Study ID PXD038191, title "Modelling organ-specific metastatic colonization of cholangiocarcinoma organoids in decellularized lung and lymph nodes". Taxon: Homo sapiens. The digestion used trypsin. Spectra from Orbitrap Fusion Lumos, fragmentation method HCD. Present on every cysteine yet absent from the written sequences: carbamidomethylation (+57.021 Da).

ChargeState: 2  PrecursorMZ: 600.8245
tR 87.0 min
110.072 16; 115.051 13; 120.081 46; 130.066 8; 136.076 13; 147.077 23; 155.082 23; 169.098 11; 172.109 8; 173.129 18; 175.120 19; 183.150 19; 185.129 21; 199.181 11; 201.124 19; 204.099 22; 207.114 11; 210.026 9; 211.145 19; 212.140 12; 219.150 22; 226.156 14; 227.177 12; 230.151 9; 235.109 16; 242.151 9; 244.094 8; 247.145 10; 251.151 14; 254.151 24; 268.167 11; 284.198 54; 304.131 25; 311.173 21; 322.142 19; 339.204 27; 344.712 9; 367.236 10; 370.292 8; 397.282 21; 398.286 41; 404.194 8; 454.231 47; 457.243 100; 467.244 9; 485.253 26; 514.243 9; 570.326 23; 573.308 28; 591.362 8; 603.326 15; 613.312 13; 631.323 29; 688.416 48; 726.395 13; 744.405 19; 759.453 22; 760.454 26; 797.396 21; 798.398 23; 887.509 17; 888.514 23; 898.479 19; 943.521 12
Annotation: y1 (175.120); a2 (230.151); b3-H2O (311.173); b4 (457.243); b5 (570.326); y5-H2O (613.312); y5 (631.323); y6-H2O (726.395); y6 (744.405)
Plausible peptides:
1. KEAQLNNIDR: high, 90%
Modifications: none | Intensity explained: 19% | Bonds covered: 3 of 9 | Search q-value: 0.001 | Protein match: Coiled-coil domain-containing protein 146 (CCDC146, Q8IYE0) | Residues: 602-611 | Observed mass: 1199.634 Da